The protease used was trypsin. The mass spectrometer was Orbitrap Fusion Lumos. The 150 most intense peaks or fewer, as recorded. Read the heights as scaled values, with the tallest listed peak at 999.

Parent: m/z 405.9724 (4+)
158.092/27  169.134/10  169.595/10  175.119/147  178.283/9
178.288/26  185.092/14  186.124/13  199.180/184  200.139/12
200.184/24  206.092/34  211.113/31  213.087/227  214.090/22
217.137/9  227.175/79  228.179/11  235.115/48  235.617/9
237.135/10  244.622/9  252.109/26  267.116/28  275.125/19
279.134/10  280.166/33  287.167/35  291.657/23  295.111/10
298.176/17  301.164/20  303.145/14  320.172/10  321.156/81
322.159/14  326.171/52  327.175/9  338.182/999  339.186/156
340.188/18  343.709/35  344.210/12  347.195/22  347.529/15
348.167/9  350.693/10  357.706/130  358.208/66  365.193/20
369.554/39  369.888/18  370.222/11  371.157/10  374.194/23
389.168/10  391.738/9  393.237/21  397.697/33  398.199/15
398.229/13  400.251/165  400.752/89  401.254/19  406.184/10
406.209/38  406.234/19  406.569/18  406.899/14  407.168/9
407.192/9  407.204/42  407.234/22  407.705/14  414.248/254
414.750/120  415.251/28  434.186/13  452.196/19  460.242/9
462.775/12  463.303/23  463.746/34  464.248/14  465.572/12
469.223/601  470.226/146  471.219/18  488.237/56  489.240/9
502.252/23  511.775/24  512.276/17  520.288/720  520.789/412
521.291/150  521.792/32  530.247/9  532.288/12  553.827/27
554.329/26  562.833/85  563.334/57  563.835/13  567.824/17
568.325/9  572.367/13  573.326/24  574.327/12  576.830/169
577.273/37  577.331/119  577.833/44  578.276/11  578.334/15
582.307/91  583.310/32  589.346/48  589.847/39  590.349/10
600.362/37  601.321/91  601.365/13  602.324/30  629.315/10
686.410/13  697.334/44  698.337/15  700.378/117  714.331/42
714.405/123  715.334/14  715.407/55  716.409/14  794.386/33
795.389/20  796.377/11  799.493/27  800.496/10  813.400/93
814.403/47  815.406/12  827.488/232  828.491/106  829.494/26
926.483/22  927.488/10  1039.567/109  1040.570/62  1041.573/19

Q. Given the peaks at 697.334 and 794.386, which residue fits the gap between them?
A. The peaks are 97.052 apart, matching proline (P) with residue mass 97.053.

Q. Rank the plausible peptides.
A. {"LIVHHNLPDLMYR": 0.99}

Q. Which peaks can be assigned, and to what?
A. 175.119 (y1), 338.182 (y2), 169.595 (y2^2+), 469.223 (y3), 235.115 (y3^2+), 582.307 (y4), 291.657 (y4^2+), 697.334 (y5), 794.386 (y6), 397.697 (y6^2+), 465.572 (y11^3+), 227.175 (b2), 463.303 (b4), 600.362 (b5), 714.405 (b6), 357.706 (b6^2+), 827.488 (b7), 414.248 (b7^2+), 462.775 (b8^2+), 1039.567 (b9), 520.288 (b9^2+), 347.195 (b9^3+), 576.830 (b10^2+), 158.092 (y1-17), 320.172 (y2-18), 321.156 (y2-17), 452.196 (y3-17), 502.252 (y8-18^2+), 511.775 (b9-17^2+), 567.824 (b10-18^2+), 199.180 (a2), 572.367 (a5), 686.410 (a6), 799.493 (a7), 185.092 (internal-PD-28), 213.087 (internal-PD), 237.135 (internal-VH), 252.109 (internal-HN), 267.116 (internal-MY-28), 275.125 (internal-HH), 295.111 (internal-MY), 326.171 (internal-LPD), 365.193 (internal-HNL), 374.194 (internal-VHH), 389.168 (internal-HHN), 488.237 (internal-VHHN), 200.184 (a2 13C), 214.090 (internal-PD 13C), 228.179 (b2 13C), 235.617 (y3^2+ 13C), 322.159 (y2-17 13C), 327.175 (internal-LPD 13C), 339.186 (y2 13C), 340.188 (y2 13C2), 347.529 (b9^3+ 13C), 358.208 (b6^2+ 13C), 398.199 (y6^2+ 13C), 414.750 (b7^2+ 13C), 415.251 (b7^2+ 13C2), 470.226 (y3 13C), 489.240 (internal-VHHN 13C), 512.276 (b9-17^2+ 13C), 520.789 (b9^2+ 13C), 521.291 (b9^2+ 13C2), 521.792 (b9^2+ 13C3), 568.325 (b10-18^2+ 13C), 577.331 (b10^2+ 13C), 577.833 (b10^2+ 13C2), 578.334 (b10^2+ 13C3), 583.310 (y4 13C), 601.365 (b5 13C), 698.337 (y5 13C), 715.407 (b6 13C), 716.409 (b6 13C2), 795.389 (y6 13C), 800.496 (a7 13C), 828.491 (b7 13C), 829.494 (b7 13C2), 1040.570 (b9 13C), 1041.573 (b9 13C2)